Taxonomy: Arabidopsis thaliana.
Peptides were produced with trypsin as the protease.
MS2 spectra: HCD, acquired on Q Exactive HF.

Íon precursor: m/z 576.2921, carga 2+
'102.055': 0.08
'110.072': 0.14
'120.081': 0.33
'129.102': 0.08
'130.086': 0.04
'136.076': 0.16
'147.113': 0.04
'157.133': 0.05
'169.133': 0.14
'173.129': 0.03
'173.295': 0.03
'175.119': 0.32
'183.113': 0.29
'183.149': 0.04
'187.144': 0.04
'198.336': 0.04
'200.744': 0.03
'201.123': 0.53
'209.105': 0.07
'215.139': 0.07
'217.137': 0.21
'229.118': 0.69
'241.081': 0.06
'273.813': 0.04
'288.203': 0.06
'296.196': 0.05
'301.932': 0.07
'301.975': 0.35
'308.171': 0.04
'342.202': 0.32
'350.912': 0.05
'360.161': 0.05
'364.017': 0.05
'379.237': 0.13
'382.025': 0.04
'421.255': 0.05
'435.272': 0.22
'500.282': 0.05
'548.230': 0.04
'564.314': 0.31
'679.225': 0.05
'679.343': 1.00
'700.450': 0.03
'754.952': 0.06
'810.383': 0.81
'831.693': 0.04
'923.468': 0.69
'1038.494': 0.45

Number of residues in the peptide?
The peptide has 9 residues.

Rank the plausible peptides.
1. LDLMDEFIR [99%]

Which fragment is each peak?
m/z 679.343: y5
m/z 810.383: y6
m/z 229.118: b2
m/z 923.468: y7
m/z 201.123: a2
m/z 1038.494: y8
m/z 120.081: F immonium
m/z 175.119: y1
m/z 342.202: b3
m/z 564.314: y4
m/z 435.272: y3
m/z 102.055: E immonium
m/z 288.203: y2
m/z 360.161: internal DLM

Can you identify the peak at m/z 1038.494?
Ion y8 is the peak at m/z 1038.494: the last 8 residues (DLMDEFIR), charge 1+.

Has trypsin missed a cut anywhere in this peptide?
Zero.

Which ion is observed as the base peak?
The ion y5 accounts for m/z 679.343: the last 5 residues (DEFIR), charge 1+.

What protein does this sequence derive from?
Putative clathrin assembly protein At4g02650 (At4g02650, Q8GX47), residues 320 to 328; the same sequence is also encoded elsewhere (other genes: 6).